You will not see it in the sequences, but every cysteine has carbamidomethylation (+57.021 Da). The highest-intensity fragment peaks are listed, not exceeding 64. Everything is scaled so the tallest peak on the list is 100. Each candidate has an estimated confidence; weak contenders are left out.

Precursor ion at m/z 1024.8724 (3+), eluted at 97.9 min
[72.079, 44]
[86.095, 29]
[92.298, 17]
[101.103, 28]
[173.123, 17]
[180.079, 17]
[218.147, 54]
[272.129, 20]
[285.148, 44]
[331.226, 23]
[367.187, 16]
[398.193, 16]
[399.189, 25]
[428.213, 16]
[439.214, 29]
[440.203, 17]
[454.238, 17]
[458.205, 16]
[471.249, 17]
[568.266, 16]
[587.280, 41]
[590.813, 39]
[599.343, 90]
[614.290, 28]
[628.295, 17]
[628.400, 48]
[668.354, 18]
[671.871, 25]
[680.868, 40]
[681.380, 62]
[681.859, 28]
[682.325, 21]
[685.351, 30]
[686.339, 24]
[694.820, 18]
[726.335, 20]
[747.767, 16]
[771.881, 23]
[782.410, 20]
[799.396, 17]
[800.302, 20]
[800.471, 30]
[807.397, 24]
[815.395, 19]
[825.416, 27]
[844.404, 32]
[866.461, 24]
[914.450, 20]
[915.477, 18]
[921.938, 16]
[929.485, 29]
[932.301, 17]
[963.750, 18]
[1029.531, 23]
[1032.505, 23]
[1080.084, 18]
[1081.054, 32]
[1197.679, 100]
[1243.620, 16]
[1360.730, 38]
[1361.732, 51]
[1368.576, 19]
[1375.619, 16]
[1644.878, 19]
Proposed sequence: ADIQSAVSAATNLSVNAVYPTAQTAPSLIAK
Confidence in the match: high, 90%
PTMs: none; Monoisotopic mass: 3071.6139 Da; Explained intensity: 38%; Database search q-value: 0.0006; From protein: Large ribosomal subunit protein uL10 (rplJ, I3R884); Taxon: Haloferax mediterranei; Measured neutral mass: 3071.595 Da; Order not shown by the fragments: A1-Q4, S5-V7, S8-A10, T11-V15, N16-V18, P20-A25, P26-I29, A30-K31
Labelled peaks:
- immonium V, 72.079
- immonium L/I, 86.095
- y2, 218.147
- b4, 428.213
- b6-H2O, 568.266
- y12^2, 599.343
- y6, 628.400
- y13-H2O^2, 671.871
- y13^2, 680.868
- b7, 685.351
- b9-H2O, 825.416
- b10, 914.450
- y21^2, 1080.084
- y12, 1197.679
- y13, 1360.730
- y13 M+1, 1361.732
- y16, 1644.878

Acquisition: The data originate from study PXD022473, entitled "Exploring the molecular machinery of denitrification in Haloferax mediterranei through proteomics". The analysed material came from Haloferax mediterranei ATCC 33500. Recorded for this sample: strain: R-4 (ATCC 33500); material: membrane fraction (detergent micelles); genotype: wild type; treatment: anaerobic with 50 mM nitrate (denitrifying); time: 6 days anaerobic incubation; medium: 20% salt water with 0.5% yeast extract; extract: Triton X-100 solubilised membrane proteins; method: reversed-phase peptide LC, positive ESI QTOF, Auto MS/MS. Digestion: trypsin. Fragmentation technique: CID.